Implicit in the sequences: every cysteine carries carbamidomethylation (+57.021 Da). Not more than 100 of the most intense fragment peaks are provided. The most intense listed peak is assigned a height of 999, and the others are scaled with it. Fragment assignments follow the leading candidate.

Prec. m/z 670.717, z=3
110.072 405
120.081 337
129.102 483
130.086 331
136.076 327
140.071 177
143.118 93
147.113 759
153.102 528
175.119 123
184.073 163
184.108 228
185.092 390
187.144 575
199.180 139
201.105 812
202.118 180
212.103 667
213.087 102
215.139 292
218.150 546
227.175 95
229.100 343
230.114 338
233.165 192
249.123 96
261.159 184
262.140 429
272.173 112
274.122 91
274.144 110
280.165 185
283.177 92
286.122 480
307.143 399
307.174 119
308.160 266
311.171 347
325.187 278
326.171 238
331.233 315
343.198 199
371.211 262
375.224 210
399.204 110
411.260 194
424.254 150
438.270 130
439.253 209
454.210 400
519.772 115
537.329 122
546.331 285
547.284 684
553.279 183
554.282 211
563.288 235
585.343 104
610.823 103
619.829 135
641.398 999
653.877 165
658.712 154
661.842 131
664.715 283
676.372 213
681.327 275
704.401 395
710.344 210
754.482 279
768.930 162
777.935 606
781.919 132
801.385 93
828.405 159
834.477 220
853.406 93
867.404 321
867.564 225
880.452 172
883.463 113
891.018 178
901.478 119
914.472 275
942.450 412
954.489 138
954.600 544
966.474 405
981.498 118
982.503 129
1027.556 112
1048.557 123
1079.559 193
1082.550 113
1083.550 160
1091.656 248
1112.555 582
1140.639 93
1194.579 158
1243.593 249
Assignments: 110.072 = H immonium, 120.081 = F immonium, 129.102 = y1-H2O, 130.086 = y1-NH3, 147.113 = y1, 199.180 = int LL-CO, 202.118 = a2, 212.103 = b2-H2O, 213.087 = b2-NH3, 218.150 = y2, 227.175 = int LL, 230.114 = b2, 233.165 = int LF-CO, 249.123 = int FT, 261.159 = int LF, 311.171 = int PNV, 325.187 = b3-H2O, 326.171 = b3-NH3, 331.233 = y3, 343.198 = b3, 411.260 = int SLLP, 424.254 = int LPNV, 438.270 = b4-H2O, 439.253 = b4-NH3, 519.772 = b9-H2O++, 537.329 = y10-H2O++, 546.331 = y10++, 563.288 = b10-H2O++, 585.343 = b5-H2O, 619.829 = b11-H2O++, 641.398 = y6, 653.877 = y12++, 664.715 = prec-H2O+++, 676.372 = b12-H2O++, 704.401 = b6, 754.482 = y7, 768.930 = y14-H2O++, 777.935 = y14++, 781.919 = b14-H2O++, 834.477 = y15++, 867.564 = y8, 891.018 = y16++, 901.478 = b8-H2O, 954.600 = y9, 1091.656 = y10
Peptide candidates:
  QTLLFTSQHSLLPNVLAK, probability 99%
PTMs: none; Elemental formula: C92H152N24O26; Intensity explained: 48%; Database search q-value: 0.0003; Species: Phaffia rhodozyma; Order taken from the database: Q1-T2, F5-T6, S7-Q8, P13-V15
Likely co-fragmented peptide: TIETLQQITTGLYPSSTR/3 at m/z 670.36, with 175.119 = y1, 215.139 = b2, 547.284 = y5, 710.344 = y6, 880.452 = y8, 981.498 = y9, 1082.550 = y10

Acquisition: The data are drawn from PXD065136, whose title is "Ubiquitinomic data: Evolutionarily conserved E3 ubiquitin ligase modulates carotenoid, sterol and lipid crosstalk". Species: Phaffia rhodozyma. Sample conditions: strain: CBS 6938; material: cells; time: 12 h culture; extract: K-ε-GG ubiquitin remnant peptide enrichment. Protein cleavage by trypsin. Fragment spectra were generated by HCD and measured on Q Exactive HF-X.